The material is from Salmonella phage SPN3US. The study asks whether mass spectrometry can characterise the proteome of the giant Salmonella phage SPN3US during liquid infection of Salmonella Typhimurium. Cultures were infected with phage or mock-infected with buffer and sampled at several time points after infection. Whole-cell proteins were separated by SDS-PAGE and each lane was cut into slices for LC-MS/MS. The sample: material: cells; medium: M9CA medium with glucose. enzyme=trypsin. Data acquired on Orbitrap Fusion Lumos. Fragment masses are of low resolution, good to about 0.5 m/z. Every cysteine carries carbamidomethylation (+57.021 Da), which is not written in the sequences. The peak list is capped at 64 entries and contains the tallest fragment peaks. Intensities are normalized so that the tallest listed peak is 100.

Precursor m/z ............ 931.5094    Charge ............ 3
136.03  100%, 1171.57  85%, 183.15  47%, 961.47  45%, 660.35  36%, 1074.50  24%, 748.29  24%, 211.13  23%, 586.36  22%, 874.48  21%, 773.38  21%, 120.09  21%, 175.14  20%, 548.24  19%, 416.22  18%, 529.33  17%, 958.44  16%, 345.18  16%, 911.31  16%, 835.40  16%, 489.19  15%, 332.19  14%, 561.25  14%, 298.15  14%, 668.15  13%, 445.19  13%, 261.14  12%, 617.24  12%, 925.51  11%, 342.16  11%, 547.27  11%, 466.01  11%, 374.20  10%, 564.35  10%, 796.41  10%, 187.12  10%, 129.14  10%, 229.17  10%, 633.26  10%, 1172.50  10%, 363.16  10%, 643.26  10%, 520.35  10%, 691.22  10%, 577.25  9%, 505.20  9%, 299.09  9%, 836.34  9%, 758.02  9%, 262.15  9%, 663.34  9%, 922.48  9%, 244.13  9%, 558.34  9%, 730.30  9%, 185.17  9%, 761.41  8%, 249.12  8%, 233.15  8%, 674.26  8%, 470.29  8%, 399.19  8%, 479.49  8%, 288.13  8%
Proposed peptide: (pyro)-QLLPIYDKPMIYYPLSTLMLAGIR, very high
Modified residues: cyclisation to pyroglutamate on the N-terminus
Formula: C133H210N28O33S2
Precursor mass error: +0.3 ppm
Matched intensity: 49%
Cleavages seen: 13 of 23
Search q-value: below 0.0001
Measured neutral mass: 2791.506 Da
Ion assignments: 136.03 is immonium Y | 175.14 is y1+ | 288.13 is y2+ | 345.18 is y3+ | 399.19 is y4-NH3+ | 416.22 is y4+ | 520.35 is a5+ | 529.33 is y5+ | 548.24 is b5+ | 586.36 is y11++ | 660.35 is y6+ | 668.15 is y12++ | 730.30 is b12++ | 773.38 is y7+ | 874.48 is y8+ | 925.51 is prec-H2O+++ | 961.47 is y9+ | 1074.50 is y10+ | 1171.57 is y11+ | 1172.50 is y11+ isotope